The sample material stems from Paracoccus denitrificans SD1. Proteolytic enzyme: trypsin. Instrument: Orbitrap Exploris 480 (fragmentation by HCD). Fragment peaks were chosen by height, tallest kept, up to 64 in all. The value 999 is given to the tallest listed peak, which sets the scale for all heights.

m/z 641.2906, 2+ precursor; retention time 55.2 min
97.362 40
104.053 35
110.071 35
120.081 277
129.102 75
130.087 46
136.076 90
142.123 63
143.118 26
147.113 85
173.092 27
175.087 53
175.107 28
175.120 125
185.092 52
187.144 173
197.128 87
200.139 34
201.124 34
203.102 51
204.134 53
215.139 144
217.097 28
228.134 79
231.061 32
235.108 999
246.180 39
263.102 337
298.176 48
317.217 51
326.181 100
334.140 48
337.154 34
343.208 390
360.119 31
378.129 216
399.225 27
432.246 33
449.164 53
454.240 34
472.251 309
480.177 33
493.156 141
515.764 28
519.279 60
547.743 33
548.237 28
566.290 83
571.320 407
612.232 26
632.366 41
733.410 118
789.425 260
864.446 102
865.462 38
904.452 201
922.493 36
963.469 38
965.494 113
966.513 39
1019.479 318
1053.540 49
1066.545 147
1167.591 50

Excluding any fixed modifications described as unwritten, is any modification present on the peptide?
No modifications to list.

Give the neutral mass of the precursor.
It is 1280.567 Da, since (m/z − 1.00728) × 2 gives that value.

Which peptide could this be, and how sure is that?
1. DFDDFAVEPAR	very high

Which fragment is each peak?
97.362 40 ?
104.053 35 ?
110.071 35 ?
120.081 277 immonium F
129.102 75 ?
130.087 46 ?
136.076 90 ?
142.123 63 ?
143.118 26 ?
147.113 85 ?
173.092 27 ?
175.087 53 ?
175.107 28 ?
175.120 125 y1
185.092 52 ?
187.144 173 ?
197.128 87 ?
200.139 34 ?
201.124 34 ?
203.102 51 ?
204.134 53 ?
215.139 144 ?
217.097 28 ?
228.134 79 ?
231.061 32 int DD
235.108 999 a2
246.180 39 ?
263.102 337 b2
298.176 48 ?
317.217 51 ?
326.181 100 y3-NH3
334.140 48 int DFA
337.154 34 ?
343.208 390 y3
360.119 31 b3-H2O
378.129 216 b3
399.225 27 ?
432.246 33 ?
449.164 53 int DDFA
454.240 34 y4-H2O
472.251 309 y4
480.177 33 ?
493.156 141 b4
515.764 28 ?
519.279 60 ?
547.743 33 ?
548.237 28 ?
566.290 83 ?
571.320 407 y5
612.232 26 ?
632.366 41 ?
733.410 118 ?
789.425 260 y7
864.446 102 ?
865.462 38 ?
904.452 201 y8
922.493 36 ?
963.469 38 ?
965.494 113 ?
966.513 39 ?
1019.479 318 y9
1053.540 49 ?
1066.545 147 ?
1167.591 50 ?
Another precursor seems to contribute: ITTTMTLSDLGK (2+), giving y1 147.11, y2 204.13, b2 215.14, y3 317.22, y4 432.25, y5 519.28, y7 733.41, y8 864.45, y9 965.49, y10 1066.55, y11 1167.59